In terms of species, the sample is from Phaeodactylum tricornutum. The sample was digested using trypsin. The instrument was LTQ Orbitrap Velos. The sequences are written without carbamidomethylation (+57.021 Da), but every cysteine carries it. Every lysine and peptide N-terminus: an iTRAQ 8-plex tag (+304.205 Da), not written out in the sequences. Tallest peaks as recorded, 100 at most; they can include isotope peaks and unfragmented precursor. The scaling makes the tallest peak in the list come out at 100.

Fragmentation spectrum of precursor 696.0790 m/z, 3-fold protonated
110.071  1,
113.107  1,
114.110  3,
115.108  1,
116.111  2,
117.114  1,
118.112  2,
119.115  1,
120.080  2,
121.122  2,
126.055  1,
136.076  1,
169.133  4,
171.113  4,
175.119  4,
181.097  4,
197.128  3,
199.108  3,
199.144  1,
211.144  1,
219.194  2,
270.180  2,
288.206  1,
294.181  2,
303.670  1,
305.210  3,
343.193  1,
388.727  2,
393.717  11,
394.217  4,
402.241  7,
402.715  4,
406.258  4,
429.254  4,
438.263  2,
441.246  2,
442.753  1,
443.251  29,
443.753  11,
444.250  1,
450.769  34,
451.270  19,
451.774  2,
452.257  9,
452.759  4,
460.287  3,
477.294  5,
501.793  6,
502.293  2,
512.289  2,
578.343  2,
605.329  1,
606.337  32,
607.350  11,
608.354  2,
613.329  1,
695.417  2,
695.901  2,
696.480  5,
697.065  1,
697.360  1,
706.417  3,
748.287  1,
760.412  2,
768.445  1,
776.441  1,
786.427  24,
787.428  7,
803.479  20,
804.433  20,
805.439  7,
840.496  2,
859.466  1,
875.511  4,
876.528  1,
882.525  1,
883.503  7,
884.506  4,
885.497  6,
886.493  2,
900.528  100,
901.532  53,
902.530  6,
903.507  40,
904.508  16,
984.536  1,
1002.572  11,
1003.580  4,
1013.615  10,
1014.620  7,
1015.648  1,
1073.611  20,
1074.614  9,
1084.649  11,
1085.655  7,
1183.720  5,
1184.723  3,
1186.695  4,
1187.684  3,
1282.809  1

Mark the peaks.
175.12 y1, 288.21 y2, 460.29 y4, 607.35 y5, 706.42 y6, 803.48 y7, 402.24 y7++, 900.53 y8, 450.77 y8++, 1013.62 y9, 1084.65 y10, 1183.72 y11, 406.26 b1, 477.29 b2, 606.34 b3, 804.43 b5, 903.51 b6, 1002.57 b7, 1073.61 b8, 1186.70 b9, 882.53 y8-H2O, 883.50 y8-NH3, 786.43 b5-H2O, 885.50 b6-H2O, 578.34 a3, 776.44 a5, 875.51 a6, 169.13 int(PV-CO), 171.11 int(VA), 181.10 int(PT-H2O), 197.13 int(PV), 199.11 int(PT), 199.14 int(VV), 211.14 int(LP), 270.18 int(VVA), 294.18 int(PPV), 441.25 int(PPVF), 512.29 int(PPVFA), 613.33 int(PPVFAT), 305.21 intact tag, 113.11 reporter ion, 114.11 reporter ion, 115.11 reporter ion, 116.11 reporter ion, 117.11 reporter ion, 118.11 reporter ion, 119.12 reporter ion, 121.12 reporter ion, 451.27 y8++ isotope, 451.77 y8++ 2nd isotope, 608.35 y5 isotope, 787.43 b5-H2O isotope, 805.44 b5 isotope, 884.51 y8-NH3 isotope, 886.49 b6-H2O isotope, 901.53 y8 isotope, 902.53 y8 2nd isotope, 904.51 b6 isotope, 1003.58 b7 isotope, 1014.62 y9 isotope, 1074.61 b8 isotope, 1085.66 y10 isotope, 1184.72 y11 isotope

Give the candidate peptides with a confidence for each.
TAEPTVVALPPVFATLR
P(correct): 0.99

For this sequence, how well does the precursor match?
A theoretical m/z of 696.0786 puts the error at +0.5 ppm.